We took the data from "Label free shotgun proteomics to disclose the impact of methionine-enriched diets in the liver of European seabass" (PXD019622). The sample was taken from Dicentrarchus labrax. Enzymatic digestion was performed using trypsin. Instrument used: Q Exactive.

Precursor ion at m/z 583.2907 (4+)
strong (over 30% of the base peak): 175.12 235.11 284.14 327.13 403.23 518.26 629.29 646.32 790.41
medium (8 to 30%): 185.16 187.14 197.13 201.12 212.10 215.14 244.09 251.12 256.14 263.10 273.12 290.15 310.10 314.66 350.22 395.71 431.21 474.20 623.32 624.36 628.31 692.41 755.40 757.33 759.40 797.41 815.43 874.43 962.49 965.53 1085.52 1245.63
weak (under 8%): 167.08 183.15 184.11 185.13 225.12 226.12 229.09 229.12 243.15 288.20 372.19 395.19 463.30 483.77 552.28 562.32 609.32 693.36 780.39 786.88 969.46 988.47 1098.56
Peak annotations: y1 +R at 175.12; y2 +D at 290.15; y3 +L at 403.23; y4 +D at 518.26; y5 +Q at 646.32; y6 +I at 759.40; y7 +D at 874.43; y8 +N at 988.47; y9 +P at 1085.52; b2 +NK at 243.15; b3 +E at 372.19; b7 at 815.43; b9 +PW at 1098.56; b10 +F at 1245.63; b10++ at 623.32; y2-NH3 at 273.12; y4-NH3++ at 251.12; y5-H2O at 628.31; y5-NH3 at 629.29; y5-H2O++ at 314.66; b2-NH3 at 226.12; b7-H2O at 797.41; PN-CO internal at 184.11; VP internal at 197.13; TV internal at 201.12; PN internal at 212.10; DI internal at 229.12; QD internal at 244.09; PW-CO internal at 256.14; PW internal at 284.14; PND internal at 327.13; PWF internal at 431.21; FPND internal at 474.20; PWFPND internal at 757.33
First choice: NKEKDTVPWFPNDIQDLDR
Assignment confidence: 99%
Formula: C103H156N28O34
Precursor mass error: -0.1 ppm
Share of listed intensity explained: 68%
Bonds covered: 13 of 18
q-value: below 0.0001
Protein match: Phenylalanine-4-hydroxylase (pah, A0A8C4NXA4)